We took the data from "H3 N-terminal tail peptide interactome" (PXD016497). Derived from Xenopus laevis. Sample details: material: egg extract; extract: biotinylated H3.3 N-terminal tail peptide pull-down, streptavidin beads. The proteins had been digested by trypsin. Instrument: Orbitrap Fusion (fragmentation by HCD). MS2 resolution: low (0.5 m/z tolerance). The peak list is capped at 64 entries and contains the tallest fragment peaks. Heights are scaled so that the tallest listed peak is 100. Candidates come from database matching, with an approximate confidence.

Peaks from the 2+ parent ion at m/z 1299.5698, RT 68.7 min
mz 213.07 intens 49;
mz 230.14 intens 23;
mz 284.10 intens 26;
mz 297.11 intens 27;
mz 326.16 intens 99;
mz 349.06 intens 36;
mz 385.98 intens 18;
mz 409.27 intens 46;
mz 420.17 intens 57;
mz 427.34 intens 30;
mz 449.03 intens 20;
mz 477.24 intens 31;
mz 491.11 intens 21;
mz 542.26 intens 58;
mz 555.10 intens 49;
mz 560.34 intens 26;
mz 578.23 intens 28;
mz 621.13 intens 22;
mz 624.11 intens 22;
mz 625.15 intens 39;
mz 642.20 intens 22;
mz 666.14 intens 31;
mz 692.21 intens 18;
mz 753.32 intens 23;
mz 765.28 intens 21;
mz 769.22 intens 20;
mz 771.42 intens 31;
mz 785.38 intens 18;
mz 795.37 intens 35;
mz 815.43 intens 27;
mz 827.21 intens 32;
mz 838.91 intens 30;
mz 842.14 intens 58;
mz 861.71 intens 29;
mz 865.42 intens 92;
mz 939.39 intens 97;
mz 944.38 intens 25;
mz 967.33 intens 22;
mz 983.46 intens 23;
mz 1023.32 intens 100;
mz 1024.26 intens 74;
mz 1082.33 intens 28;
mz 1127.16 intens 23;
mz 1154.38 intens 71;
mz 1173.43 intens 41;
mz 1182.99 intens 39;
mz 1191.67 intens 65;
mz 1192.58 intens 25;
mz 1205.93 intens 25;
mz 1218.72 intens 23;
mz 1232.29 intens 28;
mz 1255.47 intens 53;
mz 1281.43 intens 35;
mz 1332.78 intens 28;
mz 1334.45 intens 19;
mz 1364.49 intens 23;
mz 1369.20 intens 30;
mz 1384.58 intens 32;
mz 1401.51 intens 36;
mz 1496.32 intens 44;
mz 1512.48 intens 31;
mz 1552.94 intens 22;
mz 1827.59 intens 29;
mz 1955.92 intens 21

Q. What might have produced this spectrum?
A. TDPDLTQSVEQETMGTAESSAASDK (prob. 98%)

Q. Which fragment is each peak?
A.
y(3)	349.06
y(4)	420.17
y(5)	491.11
y(6)	578.23
y(9)	865.42
y(11)	1023.32
y(12)	1154.38
y(13)	1255.47
y(14)	1384.58
y(15)	1512.48
y(18)	1827.59
y(19)	1955.92
y(23) 2+	1191.67
b(5)	542.26
b(7)	771.42
y(6)-H2O	560.34
b(6)-H2O	625.15
b(7)-H2O	753.32
b(9)-H2O	939.39
y(11) isotope	1024.26

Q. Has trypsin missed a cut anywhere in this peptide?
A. None.

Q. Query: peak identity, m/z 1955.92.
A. The annotation at m/z 1955.92 is y(19), which stands for the last 19 residues (QSVEQETMGTAESSAASDK), charge 1+.

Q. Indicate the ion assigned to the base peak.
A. The annotation at m/z 1023.32 is y(11), which stands for the last 11 residues (GTAESSAASDK), charge 1+.

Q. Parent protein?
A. Biotin--protein ligase (hlcs.L, A0A1L8HCG6), residues 199 to 223.